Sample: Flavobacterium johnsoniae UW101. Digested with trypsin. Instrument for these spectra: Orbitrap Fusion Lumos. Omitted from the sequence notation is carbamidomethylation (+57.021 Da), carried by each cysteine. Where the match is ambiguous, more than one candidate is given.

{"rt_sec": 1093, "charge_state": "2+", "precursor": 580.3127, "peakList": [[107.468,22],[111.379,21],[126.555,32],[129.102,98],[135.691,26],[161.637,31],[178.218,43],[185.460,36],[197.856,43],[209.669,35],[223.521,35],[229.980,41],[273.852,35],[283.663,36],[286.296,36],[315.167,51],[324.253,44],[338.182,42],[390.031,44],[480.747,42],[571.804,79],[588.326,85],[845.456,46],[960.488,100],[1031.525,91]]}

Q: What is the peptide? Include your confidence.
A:
#1 KADEKHLYR - 99%

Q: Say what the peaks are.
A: 338.182 y2, 588.326 y4, 845.456 y6, 960.488 y7, 480.747 y7(2+), 1031.525 y8, 315.167 b3, 571.804 precursor-17(2+)

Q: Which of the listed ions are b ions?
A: b3.

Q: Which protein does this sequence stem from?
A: NADH-quinone oxidoreductase subunit I (nuoI, A5FKJ9), residues 101 to 109.

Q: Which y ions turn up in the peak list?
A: y2, y4, y6, y7 and y8.

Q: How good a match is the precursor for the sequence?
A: A theoretical m/z of 580.3146 puts the error at -3.2 ppm.